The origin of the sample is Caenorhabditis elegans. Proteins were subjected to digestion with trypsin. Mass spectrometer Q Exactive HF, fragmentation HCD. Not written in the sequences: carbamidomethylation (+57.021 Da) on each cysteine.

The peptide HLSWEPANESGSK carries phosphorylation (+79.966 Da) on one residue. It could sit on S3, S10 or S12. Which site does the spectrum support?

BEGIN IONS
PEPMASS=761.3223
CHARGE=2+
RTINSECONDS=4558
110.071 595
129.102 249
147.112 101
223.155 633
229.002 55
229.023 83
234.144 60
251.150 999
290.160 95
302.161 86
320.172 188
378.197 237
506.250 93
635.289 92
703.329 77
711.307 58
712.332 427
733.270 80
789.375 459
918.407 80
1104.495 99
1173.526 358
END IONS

The modification sits at S3, so the peptide is HLS[Phospho]WEPANESGSK. The fragment evidence, y4 at 378.197, y8 at 789.375 and y10 at 1104.495, agrees with S3 but not with S10. Modification at S3 explains y4 at 378.197, y8 at 789.375 and y10 at 1104.495; modification at S12 does not.

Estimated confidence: 99%
Fragment matches: 110.071 imm(H); 129.102 y1-H2O; 147.112 y1; 223.155 a2; 234.144 y2; 251.150 b2; 320.172 b3-H3PO4; 378.197 y4; 506.250 b4-H3PO4; 635.289 b5-H3PO4; 712.332 precursor-H3PO4 2+; 733.270 b5; 789.375 y8; 918.407 y9; 1104.495 y10; 1173.526 y11-H3PO4